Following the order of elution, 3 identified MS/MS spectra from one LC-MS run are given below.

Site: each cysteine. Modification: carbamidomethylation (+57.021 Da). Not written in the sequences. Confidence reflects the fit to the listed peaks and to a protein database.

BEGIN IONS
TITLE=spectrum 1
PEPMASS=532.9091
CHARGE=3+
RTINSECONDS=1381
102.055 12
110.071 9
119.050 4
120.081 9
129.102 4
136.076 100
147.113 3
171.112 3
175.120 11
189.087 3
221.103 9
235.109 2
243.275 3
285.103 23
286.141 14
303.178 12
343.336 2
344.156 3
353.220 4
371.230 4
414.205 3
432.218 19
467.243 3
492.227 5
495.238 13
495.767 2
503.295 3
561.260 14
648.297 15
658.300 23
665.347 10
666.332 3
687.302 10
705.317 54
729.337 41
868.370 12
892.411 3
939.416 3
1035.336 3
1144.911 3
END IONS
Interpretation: M(ox)HPIYAYGSEEQR - 99%
PTMs: oxidation on M1
Chemical formula: C69H101N19O23S
Bonds covered: 10 of 12
Protein match: Glutaryl-CoA dehydrogenase, mitochondrial (GCDH, Q92947)
Location: 149-161
Protein's organism: Homo sapiens
Peak annotations: imm(E) = 102.055, imm(H) = 110.071, imm(Y) = 136.076, y1 = 175.120, b2-CH4SO = 221.103, int YA = 235.109, b2 = 285.103, y2 = 303.178, y6-H2O^2+ = 344.156, y3-H2O = 414.205, y3 = 432.218, a4 = 467.243, b4 = 495.238, y4 = 561.260, y5 = 648.297, b5 = 658.300, y6-H2O = 687.302, y6 = 705.317, b6 = 729.337, y7 = 868.370, b7 = 892.411, y8 = 939.416

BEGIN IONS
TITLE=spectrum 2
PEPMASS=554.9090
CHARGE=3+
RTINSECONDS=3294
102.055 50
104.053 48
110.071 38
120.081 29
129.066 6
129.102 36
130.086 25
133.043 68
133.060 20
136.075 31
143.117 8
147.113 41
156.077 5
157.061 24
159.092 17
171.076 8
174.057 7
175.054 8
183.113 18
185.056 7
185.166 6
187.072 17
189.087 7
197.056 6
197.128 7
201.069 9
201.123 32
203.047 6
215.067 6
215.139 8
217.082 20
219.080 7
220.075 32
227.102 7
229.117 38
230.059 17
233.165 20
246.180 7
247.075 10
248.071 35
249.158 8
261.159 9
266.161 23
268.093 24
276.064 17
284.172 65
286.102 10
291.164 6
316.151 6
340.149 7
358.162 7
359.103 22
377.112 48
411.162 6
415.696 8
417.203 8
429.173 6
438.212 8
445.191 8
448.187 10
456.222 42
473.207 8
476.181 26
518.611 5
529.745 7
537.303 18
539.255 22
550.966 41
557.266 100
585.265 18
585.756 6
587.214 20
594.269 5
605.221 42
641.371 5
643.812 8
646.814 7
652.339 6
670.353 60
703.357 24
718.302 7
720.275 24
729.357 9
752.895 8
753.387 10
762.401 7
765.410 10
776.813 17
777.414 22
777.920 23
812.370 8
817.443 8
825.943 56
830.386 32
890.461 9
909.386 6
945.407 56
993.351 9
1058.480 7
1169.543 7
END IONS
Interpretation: CSEVEIDCLTGDHK - 99%
PTMs: only the fixed ones
Chemical formula: C66H107N19O27S2
Bonds covered: 11 of 13
Peak annotations: imm(E) = 102.055, imm(H) = 110.071, y1-H2O = 129.102, y1-NH3 = 130.086, a1 = 133.043, y1 = 147.113, int SE-CO = 189.087, int LT-H2O = 197.128, int EV-CO = 201.123, int LT = 215.139, int SE = 217.082, a2 = 220.075, int EV = 229.117, b2-H2O = 230.059, b2 = 248.071, y2-H2O = 266.161, int DC = 276.064, y2 = 284.172, int SEV = 316.151, int EVE-H2O = 340.149, int EVE = 358.162, b3-H2O = 359.103, b3 = 377.112, int TGDH = 411.162, y7^2+ = 415.696, y4-H2O = 438.212, int SEVE = 445.191, a4 = 448.187, y4 = 456.222, y8^2+ = 473.207, b4 = 476.181, y9^2+ = 529.745, y5-H2O = 539.255, y5 = 557.266, y10-H2O^2+ = 585.265, y10-NH3^2+ = 585.756, b5-H2O = 587.214, y10^2+ = 594.269, b5 = 605.221, y11^2+ = 643.812, y6-H2O = 652.339, y6 = 670.353, b6 = 718.302, y7-H2O = 812.370, y7 = 830.386, y8 = 945.407, b8 = 993.351, y9 = 1058.480, y10-H2O = 1169.543

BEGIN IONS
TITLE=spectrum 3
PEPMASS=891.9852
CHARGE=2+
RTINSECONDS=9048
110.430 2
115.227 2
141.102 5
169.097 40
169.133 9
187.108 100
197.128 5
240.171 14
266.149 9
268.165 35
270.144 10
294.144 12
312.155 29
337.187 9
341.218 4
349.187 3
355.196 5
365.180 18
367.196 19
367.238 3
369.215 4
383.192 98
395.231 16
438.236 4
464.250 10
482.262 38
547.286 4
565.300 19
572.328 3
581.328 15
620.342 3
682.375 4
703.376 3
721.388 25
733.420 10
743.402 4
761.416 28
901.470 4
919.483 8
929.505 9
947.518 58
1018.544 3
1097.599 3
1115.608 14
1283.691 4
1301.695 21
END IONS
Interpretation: (ac)-ATPAVPVSAPPATPTPVPA - 90%
PTMs: acetylation on the N-terminus
Chemical formula: C82H131N19O25
Bonds covered: 8 of 18
Protein match: Eukaryotic translation initiation factor 3 subunit F (EIF3F, O00303)
Location: 2-20
Protein's organism: Homo sapiens
Peak annotations: y2-H2O = 169.097, int VP-CO = 169.133, y2 = 187.108, int VP = 197.128, int APP = 266.149, y3-H2O = 268.165, int TPA = 270.144, b3-H2O = 294.144, b3 = 312.155, int APPA = 337.187, a4 = 355.196, b4-H2O = 365.180, int PPAT = 367.196, int TPAV = 369.215, b4 = 383.192, int PTPV = 395.231, b5-H2O = 464.250, b5 = 482.262, int PPATPT = 565.300, y6 = 581.328, y7 = 682.375, y10-H2O = 929.505, y10 = 947.518, y11 = 1018.544, y14-H2O = 1283.691, y14 = 1301.695

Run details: Organism(s): Homo sapiens. Sample details: method: Q Exactive, LC-MS/MS. MS/MS fragmentation: HCD.